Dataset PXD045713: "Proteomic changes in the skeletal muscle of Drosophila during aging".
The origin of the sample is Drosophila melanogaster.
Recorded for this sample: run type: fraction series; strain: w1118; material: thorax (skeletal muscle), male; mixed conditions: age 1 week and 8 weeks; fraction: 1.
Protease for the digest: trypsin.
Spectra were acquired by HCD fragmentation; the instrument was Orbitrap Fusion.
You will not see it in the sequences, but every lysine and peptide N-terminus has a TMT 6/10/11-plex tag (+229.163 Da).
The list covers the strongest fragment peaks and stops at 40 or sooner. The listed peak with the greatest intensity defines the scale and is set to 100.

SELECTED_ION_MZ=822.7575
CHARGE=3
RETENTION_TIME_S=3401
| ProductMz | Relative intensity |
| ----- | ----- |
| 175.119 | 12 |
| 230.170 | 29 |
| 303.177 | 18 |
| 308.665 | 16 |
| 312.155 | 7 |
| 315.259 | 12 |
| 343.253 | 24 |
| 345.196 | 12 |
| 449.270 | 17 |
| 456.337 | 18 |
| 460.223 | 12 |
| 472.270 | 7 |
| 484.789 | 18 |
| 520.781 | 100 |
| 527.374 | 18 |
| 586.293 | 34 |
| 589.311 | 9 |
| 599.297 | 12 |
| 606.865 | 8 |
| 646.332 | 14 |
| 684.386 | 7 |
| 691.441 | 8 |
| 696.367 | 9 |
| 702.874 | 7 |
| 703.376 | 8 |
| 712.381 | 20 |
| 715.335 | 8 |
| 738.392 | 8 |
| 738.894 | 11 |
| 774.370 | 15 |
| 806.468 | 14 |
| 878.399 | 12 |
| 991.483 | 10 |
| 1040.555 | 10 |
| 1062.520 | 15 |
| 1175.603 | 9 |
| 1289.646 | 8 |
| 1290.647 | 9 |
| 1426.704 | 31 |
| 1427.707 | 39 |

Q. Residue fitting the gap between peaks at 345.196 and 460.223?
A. The interval measures 115.027 and matches aspartate (D), residue mass 115.027.

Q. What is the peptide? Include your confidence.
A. DDRIPVDHNLALYEGPEQR
Estimated confidence: near certain
Other candidates: none in contention

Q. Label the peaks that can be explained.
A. 520.781 = b7(2+); 1427.707 = y12 M+1; 586.293 = y5; 1426.704 = y12; 230.170 = tag ion; 712.381 = b4-17; 303.177 = y2; 308.665 = b3(2+); 1062.520 = y9; 646.332 = b9(2+); 878.399 = y7; 599.297 = b3-17; 345.196 = b1; 460.223 = b2; 175.119 = y1; 738.894 = b11(2+) M+1; 1040.555 = b7; 991.483 = y8; 589.311 = b8(2+); 1175.603 = y10; 1290.647 = y11 M+1; 738.392 = b11(2+); 715.335 = y6; 1289.646 = y11; 703.376 = b10(2+) M+1; 702.874 = b10(2+); 312.155 = internal-PVD

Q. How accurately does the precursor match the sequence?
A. Calculated m/z 822.7573 implies an error of +0.2 ppm.